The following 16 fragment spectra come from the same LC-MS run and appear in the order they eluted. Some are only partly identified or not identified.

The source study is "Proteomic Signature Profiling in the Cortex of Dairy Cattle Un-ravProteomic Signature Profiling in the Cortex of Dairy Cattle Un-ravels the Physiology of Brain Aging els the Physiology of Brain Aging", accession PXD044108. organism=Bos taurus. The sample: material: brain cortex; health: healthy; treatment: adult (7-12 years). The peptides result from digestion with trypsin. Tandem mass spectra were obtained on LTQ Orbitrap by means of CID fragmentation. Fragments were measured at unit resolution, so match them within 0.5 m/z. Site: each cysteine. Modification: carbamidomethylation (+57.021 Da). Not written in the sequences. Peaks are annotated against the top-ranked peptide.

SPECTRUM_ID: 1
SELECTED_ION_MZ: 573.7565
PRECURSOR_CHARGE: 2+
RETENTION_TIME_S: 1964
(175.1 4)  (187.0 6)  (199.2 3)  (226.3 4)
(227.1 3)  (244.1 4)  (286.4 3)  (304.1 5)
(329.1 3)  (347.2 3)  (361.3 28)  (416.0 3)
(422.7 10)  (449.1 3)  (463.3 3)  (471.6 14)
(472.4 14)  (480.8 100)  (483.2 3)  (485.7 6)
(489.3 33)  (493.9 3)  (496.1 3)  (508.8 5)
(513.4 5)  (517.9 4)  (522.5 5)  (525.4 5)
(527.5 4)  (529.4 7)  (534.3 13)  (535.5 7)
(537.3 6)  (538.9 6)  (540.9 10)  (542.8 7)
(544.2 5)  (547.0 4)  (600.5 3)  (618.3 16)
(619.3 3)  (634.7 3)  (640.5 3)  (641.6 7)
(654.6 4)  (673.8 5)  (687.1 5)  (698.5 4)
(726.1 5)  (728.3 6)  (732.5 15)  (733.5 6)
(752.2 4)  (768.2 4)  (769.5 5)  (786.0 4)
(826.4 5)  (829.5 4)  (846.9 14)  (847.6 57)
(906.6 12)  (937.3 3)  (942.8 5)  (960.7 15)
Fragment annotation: y(8)^2 = 480.8; y(7) = 847.6; y(4) = 489.3; y(3) = 361.3; y(5) = 618.3; y(6) = 732.5; y(8) = 960.7; b(5) = 529.4; y(6) 13C = 733.5; y(2) = 304.1; b(8)-NH3 = 826.4; b(7)-NH3 = 769.5; y(1) = 175.1; y(7)-H2O = 829.5; y(5) 13C = 619.3
Match: GELN[Deamidated]NEQGER (prob. 70%); else GELNN[Deamidated]EQGER (prob. 25%)
The fragments leave the site open.
Taxon: Bos taurus
Measured neutral mass: 1145.498 Da

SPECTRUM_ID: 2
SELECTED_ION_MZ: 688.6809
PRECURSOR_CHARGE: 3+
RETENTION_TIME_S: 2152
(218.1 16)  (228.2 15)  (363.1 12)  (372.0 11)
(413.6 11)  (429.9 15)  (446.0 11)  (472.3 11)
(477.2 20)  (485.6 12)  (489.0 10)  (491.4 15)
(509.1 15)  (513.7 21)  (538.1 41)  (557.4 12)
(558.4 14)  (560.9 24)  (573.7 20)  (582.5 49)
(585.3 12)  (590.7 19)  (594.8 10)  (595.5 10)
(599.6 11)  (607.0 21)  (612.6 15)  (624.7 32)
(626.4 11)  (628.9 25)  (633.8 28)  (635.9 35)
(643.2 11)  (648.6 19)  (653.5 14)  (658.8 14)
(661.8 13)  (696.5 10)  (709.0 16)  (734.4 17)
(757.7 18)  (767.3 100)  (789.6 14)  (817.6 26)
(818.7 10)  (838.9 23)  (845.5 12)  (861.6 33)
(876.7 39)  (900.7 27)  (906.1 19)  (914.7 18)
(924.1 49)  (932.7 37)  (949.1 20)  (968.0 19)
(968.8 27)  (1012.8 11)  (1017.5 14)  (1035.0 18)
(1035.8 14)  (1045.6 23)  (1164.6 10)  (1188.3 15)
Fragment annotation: y(16)^2 = 767.3; y(12)^2 = 582.5; y(9) = 876.7; y(19)^2 = 932.7; y(17)^2 = 817.6; b(13)-H2O^2 = 628.9; y(20)^2 = 968.0; y(2) = 218.1; y(8) = 789.6; y(5)-NH3 = 557.4; b(12)^2 = 594.8
Match: KAETTPSGQEGTSSAGKVEAK isolated at M+1 (prob. 35%); else KAETTPSGQ[Deamidated]EGTSSAGKVEAK (prob. 30%)
Either deamidation, or the instrument picked a heavier isotope.
Measured neutral mass: 2063.021 Da (M+1 peak)

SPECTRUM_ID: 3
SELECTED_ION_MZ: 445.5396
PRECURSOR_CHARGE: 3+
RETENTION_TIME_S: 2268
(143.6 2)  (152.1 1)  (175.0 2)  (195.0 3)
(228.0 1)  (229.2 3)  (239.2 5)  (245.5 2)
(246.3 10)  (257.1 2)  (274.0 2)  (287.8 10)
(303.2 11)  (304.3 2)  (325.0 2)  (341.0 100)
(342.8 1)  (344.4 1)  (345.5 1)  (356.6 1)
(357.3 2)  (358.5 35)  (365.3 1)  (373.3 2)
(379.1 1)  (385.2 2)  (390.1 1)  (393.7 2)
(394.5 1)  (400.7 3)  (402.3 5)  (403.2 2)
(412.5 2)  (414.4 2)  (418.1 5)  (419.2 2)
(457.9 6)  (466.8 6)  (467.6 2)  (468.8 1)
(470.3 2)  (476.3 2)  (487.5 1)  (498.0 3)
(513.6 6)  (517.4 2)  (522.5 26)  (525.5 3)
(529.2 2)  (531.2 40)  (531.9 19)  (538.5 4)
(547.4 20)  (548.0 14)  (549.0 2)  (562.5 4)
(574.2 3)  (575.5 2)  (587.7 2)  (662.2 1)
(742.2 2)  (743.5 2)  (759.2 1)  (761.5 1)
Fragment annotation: y(9)^2 = 531.2; y(9)-H2O^2 or y(9)-NH3^2 = 522.5; y(2) = 303.2; y(5)^2 = 287.8; y(8)^2 = 466.8; y(7)^2 = 402.3; y(3) = 418.1; y(5) = 574.2; b(7)-H2O^2 = 400.7; y(1) = 175.0; y(10)^2 = 587.7; b(2) = 274.0; y(3) 13C = 419.2
Match: CIEENN[Deamidated]GVDKR (prob. 70%); else CLEEN[Deamidated]NGVDKR (prob. 15%); else CIEEN[Deamidated]NGVDKR (prob. 10%)
Measured neutral mass: 1333.597 Da

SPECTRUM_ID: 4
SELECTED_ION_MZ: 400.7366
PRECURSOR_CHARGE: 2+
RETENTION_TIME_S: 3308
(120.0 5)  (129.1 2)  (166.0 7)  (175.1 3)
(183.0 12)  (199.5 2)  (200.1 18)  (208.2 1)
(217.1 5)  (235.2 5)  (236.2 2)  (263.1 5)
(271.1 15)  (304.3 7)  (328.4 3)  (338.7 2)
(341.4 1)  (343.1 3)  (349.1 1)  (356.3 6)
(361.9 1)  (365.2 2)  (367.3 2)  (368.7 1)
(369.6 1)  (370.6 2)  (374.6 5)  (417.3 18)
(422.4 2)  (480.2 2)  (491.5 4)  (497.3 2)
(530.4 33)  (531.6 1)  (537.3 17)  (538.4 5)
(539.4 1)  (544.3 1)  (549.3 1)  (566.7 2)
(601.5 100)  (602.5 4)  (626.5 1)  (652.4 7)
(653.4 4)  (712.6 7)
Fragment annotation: y(5) = 601.5; y(4) = 530.4; b(2) = 200.1; y(3) = 417.3; b(3) = 271.1; b(2)-NH3 = 183.0; y(2) = 304.3; y(5) 13C = 602.5; y(1) = 175.1; b(5) = 497.3; y(6)^2 = 365.2; b(4)-NH3 = 367.3; y(4) 13C = 531.6
Match: AQALLER (prob. 90%)
Precursor mass error: +4.3 ppm
Measured neutral mass: 799.459 Da

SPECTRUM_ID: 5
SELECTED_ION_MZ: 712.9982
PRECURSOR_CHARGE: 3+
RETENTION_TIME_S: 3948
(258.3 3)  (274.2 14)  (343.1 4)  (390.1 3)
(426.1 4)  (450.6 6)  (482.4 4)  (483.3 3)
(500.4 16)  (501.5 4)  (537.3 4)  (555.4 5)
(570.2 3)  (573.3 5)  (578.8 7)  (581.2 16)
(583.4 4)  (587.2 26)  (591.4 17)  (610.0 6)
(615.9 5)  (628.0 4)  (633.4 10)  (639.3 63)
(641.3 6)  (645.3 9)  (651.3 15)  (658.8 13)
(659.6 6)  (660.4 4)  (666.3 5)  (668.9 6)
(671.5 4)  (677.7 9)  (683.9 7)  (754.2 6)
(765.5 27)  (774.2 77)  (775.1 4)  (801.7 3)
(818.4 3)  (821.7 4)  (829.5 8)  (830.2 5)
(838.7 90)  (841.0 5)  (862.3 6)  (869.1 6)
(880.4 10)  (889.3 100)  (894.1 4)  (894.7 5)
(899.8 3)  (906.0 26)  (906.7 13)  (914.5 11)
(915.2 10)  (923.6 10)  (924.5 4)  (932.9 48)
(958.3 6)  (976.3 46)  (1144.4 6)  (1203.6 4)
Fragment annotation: y(15)^2 = 889.3; y(14)^2 = 838.7; y(13)^2 = 774.2; y(17)^2 = 976.3; b(6) = 591.4; y(4) = 500.4; y(17)^3 = 651.3; y(2) or b(3) = 274.2; y(11)^2 = 658.8; y(15)-H2O^2 or y(15)-NH3^2 = 880.4; b(17)-H2O^2 or y(16)-H2O^2 = 923.6; y(14)-H2O^2 = 829.5; y(10)^2 = 578.8; b(6)-H2O = 573.3; b(10)^2 = 555.4; y(4) 13C = 501.5; b(4)-H2O = 343.1; y(8) = 899.8
Match: AN[Deamidated]SSTEETCQELASKPEVR (prob. 45%); else ANSSTEETCQ[Deamidated]ELASKPEVR (prob. 10%)
The fragments leave the site open.
Measured neutral mass: 2135.973 Da

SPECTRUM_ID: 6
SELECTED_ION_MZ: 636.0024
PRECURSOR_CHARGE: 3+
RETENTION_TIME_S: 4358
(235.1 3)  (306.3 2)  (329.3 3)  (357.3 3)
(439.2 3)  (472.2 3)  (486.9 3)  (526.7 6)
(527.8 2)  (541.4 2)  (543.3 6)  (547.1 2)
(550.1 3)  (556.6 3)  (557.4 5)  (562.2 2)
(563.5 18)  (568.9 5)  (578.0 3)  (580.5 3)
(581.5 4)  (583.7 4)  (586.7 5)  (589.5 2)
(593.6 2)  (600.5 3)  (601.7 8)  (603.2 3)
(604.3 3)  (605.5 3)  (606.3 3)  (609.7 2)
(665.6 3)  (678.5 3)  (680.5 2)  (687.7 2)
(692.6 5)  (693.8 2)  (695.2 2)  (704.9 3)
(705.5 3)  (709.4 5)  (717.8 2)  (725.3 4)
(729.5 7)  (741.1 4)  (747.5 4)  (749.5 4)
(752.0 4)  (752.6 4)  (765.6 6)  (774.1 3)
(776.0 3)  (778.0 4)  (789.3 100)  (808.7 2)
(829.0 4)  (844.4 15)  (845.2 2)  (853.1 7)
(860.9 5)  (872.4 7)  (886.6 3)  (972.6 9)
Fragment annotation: none
Match: none found
Measured neutral mass: 1904.985 Da

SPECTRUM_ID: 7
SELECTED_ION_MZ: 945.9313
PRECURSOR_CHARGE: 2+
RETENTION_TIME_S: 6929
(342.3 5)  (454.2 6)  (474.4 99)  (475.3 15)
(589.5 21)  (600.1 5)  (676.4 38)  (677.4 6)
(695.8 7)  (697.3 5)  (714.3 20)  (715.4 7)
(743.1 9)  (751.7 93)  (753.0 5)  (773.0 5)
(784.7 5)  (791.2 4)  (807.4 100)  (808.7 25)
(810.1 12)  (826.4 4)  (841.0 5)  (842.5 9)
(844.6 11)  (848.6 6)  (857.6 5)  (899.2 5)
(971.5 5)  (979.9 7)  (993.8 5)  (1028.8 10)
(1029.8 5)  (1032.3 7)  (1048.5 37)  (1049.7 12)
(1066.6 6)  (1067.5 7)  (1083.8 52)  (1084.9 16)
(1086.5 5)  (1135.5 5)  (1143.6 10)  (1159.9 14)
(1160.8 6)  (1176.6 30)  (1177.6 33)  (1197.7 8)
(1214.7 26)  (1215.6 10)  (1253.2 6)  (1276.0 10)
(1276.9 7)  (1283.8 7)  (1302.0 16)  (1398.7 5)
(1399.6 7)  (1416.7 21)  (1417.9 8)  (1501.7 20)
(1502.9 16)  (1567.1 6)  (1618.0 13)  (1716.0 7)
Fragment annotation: y(7) = 807.4; y(4) = 474.4; y(13)^2 = 751.7; b(10) = 1083.8; y(6) = 676.4; y(9) = 1048.5; y(10) = 1176.6; b(11) = 1214.7; b(13) = 1416.7; y(5) = 589.5; y(13) = 1501.7; b(7) = 714.3; b(10) 13C = 1084.9; y(13) 13C = 1502.9; y(4) 13C = 475.3; y(9) 13C = 1049.7; y(15)^2 = 844.6; b(11) 13C = 1215.6; y(11) = 1276.0; b(8) = 842.5; b(11)-NH3 = 1197.7; b(12)-H2O = 1283.8; b(7) 13C = 715.4; y(11) 13C = 1276.9; b(16) = 1716.0; b(13)-NH3 = 1399.6; b(10)-NH3 = 1066.6; y(6) 13C = 677.4; b(13)-H2O = 1398.7
Match: AMADPEVQQIMSDPAMR isolated at M+1 (prob. 85%)
Measured neutral mass: 1889.848 Da (M+1 peak)

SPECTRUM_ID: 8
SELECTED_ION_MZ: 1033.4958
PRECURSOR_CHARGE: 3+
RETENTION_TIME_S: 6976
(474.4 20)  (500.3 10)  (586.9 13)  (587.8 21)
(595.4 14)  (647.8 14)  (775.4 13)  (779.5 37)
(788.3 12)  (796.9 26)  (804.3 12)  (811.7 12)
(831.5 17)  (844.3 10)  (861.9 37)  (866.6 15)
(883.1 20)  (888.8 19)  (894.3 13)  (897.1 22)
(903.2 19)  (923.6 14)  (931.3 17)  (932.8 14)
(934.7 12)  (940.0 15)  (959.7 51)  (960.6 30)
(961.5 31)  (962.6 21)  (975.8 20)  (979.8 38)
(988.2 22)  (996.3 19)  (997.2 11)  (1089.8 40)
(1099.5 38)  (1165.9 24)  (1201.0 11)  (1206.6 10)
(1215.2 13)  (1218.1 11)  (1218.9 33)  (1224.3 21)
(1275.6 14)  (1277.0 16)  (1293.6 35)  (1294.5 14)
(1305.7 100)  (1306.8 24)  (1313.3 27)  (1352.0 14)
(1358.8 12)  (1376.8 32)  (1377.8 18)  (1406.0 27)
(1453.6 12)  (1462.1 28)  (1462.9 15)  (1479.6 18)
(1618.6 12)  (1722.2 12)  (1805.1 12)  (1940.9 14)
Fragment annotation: y(11) = 1305.7; y(17)^2 = 959.7; y(9) = 1089.8; b(9) = 979.8; b(7) = 779.5; b(16)^2 = 861.9; b(12) = 1293.6; y(10) = 1218.9; y(12) = 1376.8; b(26)^2 = 1406.0; y(11) 13C = 1306.8; b(17)^2 = 897.1; y(22)^2 = 1224.3; y(5) = 587.8; y(4) = 474.4; b(19)-H2O^2 = 996.3; y(16)^2 = 903.2; y(12) 13C = 1377.8; y(7) = 831.5; b(8) = 866.6; b(12)^2 = 647.8; b(12) 13C = 1294.5; y(12)-H2O = 1358.8; b(16) = 1722.2
Match: IAESHLQSISNLGENQASEEEDELGELR isolated at M+1 (prob. 90%)
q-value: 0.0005
Taxon: Bos taurus
Measured neutral mass: 3097.466 Da (M+1 peak)

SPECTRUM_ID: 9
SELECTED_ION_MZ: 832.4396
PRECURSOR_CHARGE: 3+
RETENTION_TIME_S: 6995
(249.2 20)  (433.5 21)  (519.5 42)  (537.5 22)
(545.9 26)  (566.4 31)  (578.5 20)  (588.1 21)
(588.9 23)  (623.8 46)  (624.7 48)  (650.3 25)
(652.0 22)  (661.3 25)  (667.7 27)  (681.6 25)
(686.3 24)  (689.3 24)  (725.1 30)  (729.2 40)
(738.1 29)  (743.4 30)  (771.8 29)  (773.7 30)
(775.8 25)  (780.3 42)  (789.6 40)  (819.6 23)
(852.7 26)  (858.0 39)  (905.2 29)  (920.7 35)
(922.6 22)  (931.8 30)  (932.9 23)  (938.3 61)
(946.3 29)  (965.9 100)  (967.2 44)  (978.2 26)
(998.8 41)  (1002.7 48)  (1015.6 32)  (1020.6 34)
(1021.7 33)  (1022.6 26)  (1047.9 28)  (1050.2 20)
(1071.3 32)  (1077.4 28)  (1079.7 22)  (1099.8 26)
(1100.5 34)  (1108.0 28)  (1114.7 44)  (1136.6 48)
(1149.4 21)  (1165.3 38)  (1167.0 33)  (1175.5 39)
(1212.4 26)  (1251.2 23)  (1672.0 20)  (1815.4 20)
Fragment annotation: y(18)^2 = 965.9; b(19)^2 = 1002.7; y(10) = 1136.6; b(12)^2 = 623.8; b(22)^2 or b(11) = 1175.5; y(8) = 920.7; b(20)^2 = 1071.3; b(18)^2 = 946.3; y(14)^2 = 738.1; y(12)^2 or b(6)-NH3 = 661.3; y(13)^2 = 689.3; y(12)-H2O^2 = 652.0
Match: KAVEHLDDLPGALSELSDLHAHK (prob. 90%)
Precursor mass error: +6.2 ppm
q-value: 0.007
Measured neutral mass: 2494.297 Da

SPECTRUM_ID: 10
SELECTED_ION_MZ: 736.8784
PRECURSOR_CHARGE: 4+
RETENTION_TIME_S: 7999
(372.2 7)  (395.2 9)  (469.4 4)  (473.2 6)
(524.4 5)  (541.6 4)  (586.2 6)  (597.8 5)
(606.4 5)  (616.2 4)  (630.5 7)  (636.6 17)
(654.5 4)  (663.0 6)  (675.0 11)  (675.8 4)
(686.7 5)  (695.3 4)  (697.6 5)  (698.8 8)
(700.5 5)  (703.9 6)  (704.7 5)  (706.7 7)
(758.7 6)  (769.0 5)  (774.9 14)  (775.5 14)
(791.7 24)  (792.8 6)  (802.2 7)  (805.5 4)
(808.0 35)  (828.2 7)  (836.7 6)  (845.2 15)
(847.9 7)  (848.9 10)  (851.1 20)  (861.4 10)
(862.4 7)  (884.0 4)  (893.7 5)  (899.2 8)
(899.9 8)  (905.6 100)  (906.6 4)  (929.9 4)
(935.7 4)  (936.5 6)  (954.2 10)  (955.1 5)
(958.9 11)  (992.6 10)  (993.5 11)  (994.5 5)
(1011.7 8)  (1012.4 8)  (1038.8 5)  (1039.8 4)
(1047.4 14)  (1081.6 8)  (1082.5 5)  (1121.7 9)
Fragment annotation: y(24)^3 = 905.6; y(22)^3 = 808.0; y(23)^3 = 851.1; y(17)^3 = 636.6; y(21)^3 = 774.9; y(19)^2 = 1047.4; y(18)^3 = 675.0; y(15)^2 = 861.4; y(17)^2 = 954.2; b(3) = 395.2; y(10) = 1081.6; y(18)^2 = 1011.7; y(3) = 372.2; y(4) = 473.2; y(5) = 586.2; y(10) 13C = 1082.5
Match: CAYEVTQAN[Deamidated]GKWEVLIGSTHILTPQK (prob. 95%)
Precursor mass error: +1.5 ppm
Taxon: Bos taurus
Measured neutral mass: 2943.484 Da

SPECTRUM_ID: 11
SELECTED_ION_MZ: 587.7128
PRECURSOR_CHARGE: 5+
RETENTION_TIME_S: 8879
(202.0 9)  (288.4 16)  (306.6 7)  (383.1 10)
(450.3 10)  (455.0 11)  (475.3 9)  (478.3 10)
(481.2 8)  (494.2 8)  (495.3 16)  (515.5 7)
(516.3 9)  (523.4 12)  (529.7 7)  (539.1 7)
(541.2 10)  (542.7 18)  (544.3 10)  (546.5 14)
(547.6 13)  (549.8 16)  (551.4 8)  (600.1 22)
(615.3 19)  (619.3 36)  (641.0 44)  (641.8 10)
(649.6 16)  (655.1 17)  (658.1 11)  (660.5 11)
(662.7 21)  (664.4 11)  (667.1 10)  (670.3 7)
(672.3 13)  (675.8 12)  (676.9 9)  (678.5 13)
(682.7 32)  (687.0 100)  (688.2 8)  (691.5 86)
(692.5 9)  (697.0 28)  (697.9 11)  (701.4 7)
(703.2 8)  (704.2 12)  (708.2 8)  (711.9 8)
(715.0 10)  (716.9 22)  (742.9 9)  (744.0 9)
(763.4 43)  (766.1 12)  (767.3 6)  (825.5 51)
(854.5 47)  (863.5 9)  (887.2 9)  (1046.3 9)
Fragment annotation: y(21)^3 = 825.5; y(22)^3 = 854.5; y(20)^3 = 763.4; y(16)^3 or y(10)^2 = 615.3; y(13)^2 = 766.1; y(4) = 475.3; y(5)^2 = 306.6
Match: ATNSSWVVVFKALVTTHHLMVHGNER isolated at M+1 (prob. 35%)
Measured neutral mass: 2933.528 Da (M+1 peak)

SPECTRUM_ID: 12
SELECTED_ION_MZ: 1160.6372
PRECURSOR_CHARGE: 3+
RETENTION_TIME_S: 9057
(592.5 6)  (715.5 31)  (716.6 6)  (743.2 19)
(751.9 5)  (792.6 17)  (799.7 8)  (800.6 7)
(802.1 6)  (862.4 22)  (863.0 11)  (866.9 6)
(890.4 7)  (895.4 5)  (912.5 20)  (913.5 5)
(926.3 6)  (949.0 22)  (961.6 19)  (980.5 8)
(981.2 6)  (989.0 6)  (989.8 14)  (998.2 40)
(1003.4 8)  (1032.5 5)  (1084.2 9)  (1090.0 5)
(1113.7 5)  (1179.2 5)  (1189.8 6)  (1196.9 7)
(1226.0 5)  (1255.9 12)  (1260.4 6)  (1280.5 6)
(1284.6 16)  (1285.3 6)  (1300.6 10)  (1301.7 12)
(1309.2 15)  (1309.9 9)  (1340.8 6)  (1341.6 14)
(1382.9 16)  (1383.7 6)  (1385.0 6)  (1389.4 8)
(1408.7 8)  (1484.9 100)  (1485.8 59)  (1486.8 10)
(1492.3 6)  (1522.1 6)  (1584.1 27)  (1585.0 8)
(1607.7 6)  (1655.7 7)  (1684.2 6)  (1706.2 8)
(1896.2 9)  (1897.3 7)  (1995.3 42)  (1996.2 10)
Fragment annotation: y(14) = 1484.9; y(14) 13C = 1485.8; b(20) = 1995.3; b(20)^2 = 998.2; y(7) = 715.5; y(15) = 1584.1; y(8) = 862.4; b(8) = 912.5; y(14)^2 = 743.2; y(9) = 961.6; y(15)^2 = 792.6; y(26)^2 = 1284.6; b(27)^2 = 1382.9; b(26)^2 = 1309.2; y(25)^2 = 1255.9; b(26)-H2O^2 = 1300.6; b(20) 13C = 1996.2; b(19) = 1896.2; b(7) = 799.7; y(15) 13C = 1585.0; b(14) = 1408.7; b(19) 13C = 1897.3; y(7) 13C = 716.6; y(27)^2 = 1340.8; b(15) = 1522.1; y(10) = 1032.5; b(8) 13C = 913.5
Match: IKQDSNLIGPEGGVLSSTVVPQVQAVFPEGALTK isolated at M+1 (prob. 90%)
Taxon: Bos taurus
Measured neutral mass: 3478.890 Da (M+1 peak)

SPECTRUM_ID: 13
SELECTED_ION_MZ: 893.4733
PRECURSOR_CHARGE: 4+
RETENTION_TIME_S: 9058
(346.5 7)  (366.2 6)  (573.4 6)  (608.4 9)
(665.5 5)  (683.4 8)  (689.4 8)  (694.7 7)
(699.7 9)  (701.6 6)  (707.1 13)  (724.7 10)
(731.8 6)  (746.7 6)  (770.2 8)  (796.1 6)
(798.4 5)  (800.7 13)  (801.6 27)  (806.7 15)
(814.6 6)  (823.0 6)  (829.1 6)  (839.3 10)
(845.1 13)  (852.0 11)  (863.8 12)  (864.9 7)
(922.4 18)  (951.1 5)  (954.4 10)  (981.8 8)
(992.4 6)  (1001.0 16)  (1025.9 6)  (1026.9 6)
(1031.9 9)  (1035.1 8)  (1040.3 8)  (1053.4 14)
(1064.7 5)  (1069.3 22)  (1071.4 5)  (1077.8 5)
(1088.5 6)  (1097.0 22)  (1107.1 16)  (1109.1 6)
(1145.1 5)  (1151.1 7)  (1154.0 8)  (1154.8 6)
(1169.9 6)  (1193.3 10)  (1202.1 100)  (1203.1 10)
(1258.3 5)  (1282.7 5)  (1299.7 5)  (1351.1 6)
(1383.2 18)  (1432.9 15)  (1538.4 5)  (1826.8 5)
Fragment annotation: y(21)^2 = 1202.1; y(19)^2 = 1097.0; y(25)^2 = 1383.2; b(27)^3 = 1001.0; y(30)^3 = 1107.1; b(7) or b(22)^3 = 806.7; y(26)^2 = 1432.9; y(7) = 800.7; b(8) = 863.8; y(21)-H2O^2 = 1193.3; y(12)^2 = 699.7; b(5) = 608.4; y(28)^3 or y(18)-H2O^2 = 1031.9; y(20)^2 = 1154.0; b(6)-H2O = 689.4; b(8) 13C = 864.9; y(6) = 701.6; y(9) = 1026.9; b(3) = 366.2; b(14)^2 = 746.7
Match: DHIIEVVGSSMPLIGDHQ[Deamidated]DEDKQLIVELVVNK (prob. 70%); else DHIIEVVGSSMPLIGDHQDEDKQLIVELVVNK isolated at M+1 (prob. 5%); else DHIIEVVGSSMPLIGDHQDEDKQ[Deamidated]LIVELVVNK (prob. 5%)
Measured neutral mass: 3569.864 Da

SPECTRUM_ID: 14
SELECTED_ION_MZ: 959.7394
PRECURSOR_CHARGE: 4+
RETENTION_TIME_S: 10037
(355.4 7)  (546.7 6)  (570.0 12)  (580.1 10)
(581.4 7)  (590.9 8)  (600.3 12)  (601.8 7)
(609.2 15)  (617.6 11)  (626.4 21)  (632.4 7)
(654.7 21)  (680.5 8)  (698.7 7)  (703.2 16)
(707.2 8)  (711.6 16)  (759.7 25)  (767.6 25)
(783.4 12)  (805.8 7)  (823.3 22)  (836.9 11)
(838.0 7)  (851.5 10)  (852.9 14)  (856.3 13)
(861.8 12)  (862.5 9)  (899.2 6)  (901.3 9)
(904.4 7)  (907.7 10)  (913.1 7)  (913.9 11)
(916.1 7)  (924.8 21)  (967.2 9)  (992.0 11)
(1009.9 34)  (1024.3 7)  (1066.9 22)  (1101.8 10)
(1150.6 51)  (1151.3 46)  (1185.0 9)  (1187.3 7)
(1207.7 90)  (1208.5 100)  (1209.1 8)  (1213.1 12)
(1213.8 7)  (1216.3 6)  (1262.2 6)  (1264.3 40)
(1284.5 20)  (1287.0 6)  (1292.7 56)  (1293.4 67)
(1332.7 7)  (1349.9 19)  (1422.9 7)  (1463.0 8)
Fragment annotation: y(21)^2 = 1208.5; y(23)^2 = 1293.4; y(20)^2 = 1150.6; y(22)^2 = 1264.3; y(17)^2 = 1009.9; y(20)^3 = 767.6; y(18)^2 = 1066.9; y(15)^2 = 924.8; b(11)^2 = 654.7; b(10)^2 = 626.4; y(24)^2 = 1349.9; b(12)^2 or y(18)^3 = 711.6; b(15)^2 = 852.9; b(9)^2 = 570.0; b(6) = 783.4; y(23)^3 = 862.5; y(21)^3 = 805.8
Match: FQEHLQLQNLGIN[Deamidated]PANIGFSTLTMESDKFICIR (prob. 35%); else FQEHLQLQNLGINPANIGFSTLTMESDKFICIR isolated at M+1 (prob. 15%); else FQEHLQLQNLGINPAN[Deamidated]IGFSTLTMESDKFICIR (prob. 10%); else FQEHLQLQN[Deamidated]LGINPANIGFSTLTMESDKFICIR (prob. 5%)
Measured neutral mass: 3834.928 Da

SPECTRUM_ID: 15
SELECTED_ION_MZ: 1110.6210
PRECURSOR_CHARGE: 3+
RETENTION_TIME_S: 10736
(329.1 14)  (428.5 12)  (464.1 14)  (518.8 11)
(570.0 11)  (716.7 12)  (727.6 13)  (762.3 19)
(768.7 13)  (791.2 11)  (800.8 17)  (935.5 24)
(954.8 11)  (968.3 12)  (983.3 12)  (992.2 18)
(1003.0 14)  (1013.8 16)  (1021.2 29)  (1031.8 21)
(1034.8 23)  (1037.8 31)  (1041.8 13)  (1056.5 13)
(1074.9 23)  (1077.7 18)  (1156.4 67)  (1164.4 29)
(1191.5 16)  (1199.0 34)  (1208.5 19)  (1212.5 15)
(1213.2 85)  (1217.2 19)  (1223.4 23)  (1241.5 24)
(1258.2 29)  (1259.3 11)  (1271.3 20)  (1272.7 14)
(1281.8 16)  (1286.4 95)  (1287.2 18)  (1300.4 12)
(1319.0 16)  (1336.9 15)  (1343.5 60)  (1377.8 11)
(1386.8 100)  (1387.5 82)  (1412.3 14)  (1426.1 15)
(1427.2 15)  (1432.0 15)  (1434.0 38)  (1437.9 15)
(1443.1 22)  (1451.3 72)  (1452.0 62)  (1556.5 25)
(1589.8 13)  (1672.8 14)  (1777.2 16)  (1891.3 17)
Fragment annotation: y(12) or y(26)^2 = 1386.8; y(24)^2 = 1286.4; y(23)^2 = 1213.2; y(27)^2 = 1451.3; y(22)^2 = 1156.4; y(25)^2 = 1343.5; y(29)-H2O^3 = 1037.8; y(9)-H2O = 1056.5; y(19)^2 = 1041.8; y(6) = 716.7; y(26)-H2O^2 = 1377.8
Match: SLNIESNFITGAGILALVEALKENDTLIEIK isolated at M+1 (prob. 75%); else SLNIESN[Deamidated]FITGAGILALVEALKENDTLIEIK (prob. 10%)
Either deamidation, or the instrument picked a heavier isotope.
Taxon: Bos taurus
Measured neutral mass: 3328.841 Da (M+1 peak)

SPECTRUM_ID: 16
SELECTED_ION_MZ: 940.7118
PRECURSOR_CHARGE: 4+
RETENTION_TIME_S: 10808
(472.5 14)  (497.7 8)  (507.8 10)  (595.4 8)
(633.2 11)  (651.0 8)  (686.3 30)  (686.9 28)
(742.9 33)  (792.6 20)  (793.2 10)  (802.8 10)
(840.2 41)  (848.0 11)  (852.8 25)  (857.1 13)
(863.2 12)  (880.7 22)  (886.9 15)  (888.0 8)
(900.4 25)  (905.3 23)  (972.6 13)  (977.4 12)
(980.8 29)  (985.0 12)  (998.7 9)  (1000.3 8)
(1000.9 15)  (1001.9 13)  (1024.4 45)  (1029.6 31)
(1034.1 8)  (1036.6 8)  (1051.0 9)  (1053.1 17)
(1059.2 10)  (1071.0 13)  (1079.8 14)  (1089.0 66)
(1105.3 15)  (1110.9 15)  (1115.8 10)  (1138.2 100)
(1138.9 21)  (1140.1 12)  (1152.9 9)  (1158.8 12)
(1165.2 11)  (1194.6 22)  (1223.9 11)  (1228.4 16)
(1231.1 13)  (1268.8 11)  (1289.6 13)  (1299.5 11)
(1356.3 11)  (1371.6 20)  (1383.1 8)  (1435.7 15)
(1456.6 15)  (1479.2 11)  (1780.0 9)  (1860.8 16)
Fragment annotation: y(21)^2 = 1138.2; y(19)^2 = 1024.4; b(17)^2 = 742.9; b(12) = 1029.6; b(16)^2 = 686.3; b(20)^2 = 900.4; y(22)^2 = 1194.6; b(16) = 1371.6; b(18)^2 = 792.6; b(27)^2 = 1228.4; y(13)-H2O or a(17) = 1456.6; b(19)^2 = 857.1; b(19)-H2O^2 = 848.0; b(15)^2 = 651.0; b(22)-NH3^2 = 1000.3
Match: TGPAASTLSDGAAAEALVESSEVAVIGFFKDMESDSAK isolated at M+1 (prob. 60%)
Measured neutral mass: 3758.818 Da (M+1 peak)